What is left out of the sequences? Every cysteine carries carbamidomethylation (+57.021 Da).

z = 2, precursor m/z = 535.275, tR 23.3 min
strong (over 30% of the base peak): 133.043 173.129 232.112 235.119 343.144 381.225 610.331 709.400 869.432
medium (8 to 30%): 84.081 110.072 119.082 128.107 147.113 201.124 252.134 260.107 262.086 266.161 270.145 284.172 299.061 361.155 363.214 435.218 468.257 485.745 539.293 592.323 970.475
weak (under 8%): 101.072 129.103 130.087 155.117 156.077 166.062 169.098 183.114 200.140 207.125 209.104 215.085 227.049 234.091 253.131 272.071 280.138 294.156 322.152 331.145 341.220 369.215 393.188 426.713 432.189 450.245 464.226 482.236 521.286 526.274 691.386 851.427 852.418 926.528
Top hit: VTCVAASPHK (confident, 99%)
PTMs: only the fixed ones | Theoretical neutral mass: 1068.5386 Da | Cleavages seen: 9 of 9 | Protein's organism: Homo sapiens | Measured neutral mass: 1068.535 Da | Stretches of unproven order: none
Fragment annotation:
ion	m/z
y6	610.331
y3	381.225
y7	709.400
y8	869.432
C(cam) immonium	133.043
int(CV-CO)	232.112
a2	173.129
b3-H2O	343.144
int(PH)	235.119
b2	201.124
y5	539.293
y2	284.172
int(TC)	262.086
H immonium	110.072
b3	361.155
y8^2	435.218
y4	468.257
int(CV)	260.107
y2-H2O	266.161
K-NH3 immonium	84.081
y9^2	485.745
y3-H2O	363.214
y9	970.475
y6-H2O	592.323
y1	147.113
int(PH-CO)	207.125
int(CVA)	331.145
b2-H2O	183.114
y5-H2O	521.286
y1-NH3	130.087
y1-H2O	129.103
y4-H2O	450.245
y8-H2O	851.427
int(ASPH)	393.188
int(TC-CO)	234.091
y7-H2O	691.386
int(SPH)	322.152
prec-H2O^2	526.274
int(TCVA)	432.189

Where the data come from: Organism of origin: Homo sapiens. Sample conditions: material: cells; genotype: EGFR Y998A; treatment: EGF; extract: EGFR immunoprecipitate; method: AP-MS, Q Exactive. Fragmentation technique: HCD.